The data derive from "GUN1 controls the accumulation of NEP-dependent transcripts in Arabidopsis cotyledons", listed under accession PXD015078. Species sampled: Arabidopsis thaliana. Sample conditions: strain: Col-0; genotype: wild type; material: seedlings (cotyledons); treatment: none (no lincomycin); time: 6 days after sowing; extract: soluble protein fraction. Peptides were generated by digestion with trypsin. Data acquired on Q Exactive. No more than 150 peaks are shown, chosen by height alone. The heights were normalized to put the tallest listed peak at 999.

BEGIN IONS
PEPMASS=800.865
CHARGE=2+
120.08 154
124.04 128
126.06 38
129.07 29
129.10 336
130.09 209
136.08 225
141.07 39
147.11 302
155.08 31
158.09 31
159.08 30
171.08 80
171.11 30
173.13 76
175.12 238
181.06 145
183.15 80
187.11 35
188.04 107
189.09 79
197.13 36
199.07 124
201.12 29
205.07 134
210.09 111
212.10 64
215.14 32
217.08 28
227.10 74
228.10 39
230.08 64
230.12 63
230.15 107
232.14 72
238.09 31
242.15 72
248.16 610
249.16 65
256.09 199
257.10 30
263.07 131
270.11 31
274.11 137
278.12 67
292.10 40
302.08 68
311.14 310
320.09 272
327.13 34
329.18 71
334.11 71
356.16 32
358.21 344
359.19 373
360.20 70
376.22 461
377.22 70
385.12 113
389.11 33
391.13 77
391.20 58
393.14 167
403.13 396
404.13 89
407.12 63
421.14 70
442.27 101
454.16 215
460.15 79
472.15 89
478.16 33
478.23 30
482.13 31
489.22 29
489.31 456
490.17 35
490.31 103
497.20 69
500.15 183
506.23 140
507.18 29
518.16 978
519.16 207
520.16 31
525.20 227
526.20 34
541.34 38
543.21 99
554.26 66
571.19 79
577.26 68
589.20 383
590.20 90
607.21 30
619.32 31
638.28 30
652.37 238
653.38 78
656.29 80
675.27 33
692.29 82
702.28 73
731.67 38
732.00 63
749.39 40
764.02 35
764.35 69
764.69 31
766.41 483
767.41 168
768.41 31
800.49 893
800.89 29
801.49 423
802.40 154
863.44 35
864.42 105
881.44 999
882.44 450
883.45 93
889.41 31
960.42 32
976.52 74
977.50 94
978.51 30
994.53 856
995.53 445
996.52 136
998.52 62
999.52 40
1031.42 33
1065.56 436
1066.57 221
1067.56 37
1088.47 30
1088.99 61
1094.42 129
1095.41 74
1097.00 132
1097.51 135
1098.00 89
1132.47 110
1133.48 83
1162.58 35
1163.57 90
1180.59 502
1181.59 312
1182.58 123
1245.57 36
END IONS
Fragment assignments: 147.11 = y1, 248.16 = y2, 376.22 = y3, 489.31 = y4, 652.37 = y5, 766.41 = y6, 881.44 = y7, 994.53 = y8, 1065.56 = y9, 1180.59 = y10, 217.08 = b2, 274.11 = b3, 421.14 = b4, 607.21 = b6, 129.10 = y1-H2O, 130.09 = y1-NH3, 230.15 = y2-H2O, 358.21 = y3-H2O, 359.19 = y3-NH3, 749.39 = y6-NH3, 864.42 = y7-NH3, 976.52 = y8-H2O, 977.50 = y8-NH3, 1162.58 = y10-H2O, 1163.57 = y10-NH3, 199.07 = b2-H2O, 256.09 = b3-H2O, 403.13 = b4-H2O, 518.16 = b5-H2O, 543.21 = b6-CH4SO, 589.20 = b6-H2O, 702.28 = b7-H2O, 1094.42 = b10-H2O, 189.09 = a2, 205.07 = int. GM(+15.99), 212.10 = int. QT-H2O, 230.08 = int. DN, 230.12 = int. QT, 242.15 = int. LQ, 263.07 = int. M(+15.99)D, 278.12 = int. NY, 292.10 = int. SGM(+15.99), 320.09 = int. GM(+15.99)D, 334.11 = int. M(+15.99)DA, 391.13 = int. GM(+15.99)DA, 391.20 = int. NYL, 393.14 = int. DNY, 407.12 = int. SGM(+15.99)D, 506.23 = int. LDNY, 136.08 = Imm-Y, 249.16 = y2 M+1, 257.10 = b3-H2O M+1, 360.20 = y3-NH3 M+1, 377.22 = y3 M+1, 404.13 = b4-H2O M+1, 490.31 = y4 M+1, 519.16 = b5-H2O M+1, 590.20 = b6-H2O M+1, 653.38 = y5 M+1, 767.41 = y6 M+1, 768.41 = y6 M+2, 882.44 = y7 M+1, 883.45 = y7 M+2, 978.51 = y8-NH3 M+1, 995.53 = y8 M+1, 1066.57 = y9 M+1, 1181.59 = y10 M+1
First choice: ESGM(+15.99)DALDNYLQTK
Assignment confidence: 99%
Next best: nothing close
Modifications: oxidation on M4 | Explained intensity: 66% | Bond coverage: 12 of 13 | Stretches of unproven order: E1-S2